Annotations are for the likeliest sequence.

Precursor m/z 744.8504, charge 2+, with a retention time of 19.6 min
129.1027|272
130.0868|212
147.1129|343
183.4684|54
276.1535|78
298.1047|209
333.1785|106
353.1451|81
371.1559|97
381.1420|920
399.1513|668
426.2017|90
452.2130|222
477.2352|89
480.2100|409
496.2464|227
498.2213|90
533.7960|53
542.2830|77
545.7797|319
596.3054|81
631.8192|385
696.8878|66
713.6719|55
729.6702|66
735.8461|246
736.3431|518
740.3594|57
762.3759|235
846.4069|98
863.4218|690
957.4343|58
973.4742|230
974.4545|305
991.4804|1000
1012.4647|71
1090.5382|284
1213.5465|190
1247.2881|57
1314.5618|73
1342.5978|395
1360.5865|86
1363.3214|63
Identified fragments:
mz,ion
147.1129,y1
276.1535,y2
333.1785,y3
477.2352,y5
762.3759,y7
863.4218,y8
991.4804,y9
496.2464,y9^2
1090.5382,y10
545.7797,y10^2
596.3054,y11^2
631.8192,y12^2
298.1047,b3
399.1513,b4
498.2213,b5
1012.4647,b9
1213.5465,b12
1342.5978,b13
129.1027,y1-H2O
130.0868,y1-NH3
846.4069,y8-NH3
973.4742,y9-H2O
974.4545,y9-NH3
381.1420,b4-H2O
480.2100,b5-H2O
371.1559,a4
735.8461,precursor-H2O^2
736.3431,precursor-NH3^2
Potential peptides:
#1 (-17.03)-QDATVQTERGSGEK (0.99)
Modifications: cyclisation to pyroglutamate on the N-terminus | Calculated monoisotopic mass: 1487.6852 Da | Matched intensity: 88% | Backbone bonds with an ion: 10 of 13 | Organism: Homo sapiens | Precursor neutral mass: 1487.686 Da

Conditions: The biological source of the sample is Homo sapiens. Recorded for this sample: strain: U2OS; treatment: untreated; time: 0 h; extract: His10-SUMO-2 conjugate purification (denaturing). Digestion enzyme: trypsin. Ion dissociation was performed by HCD.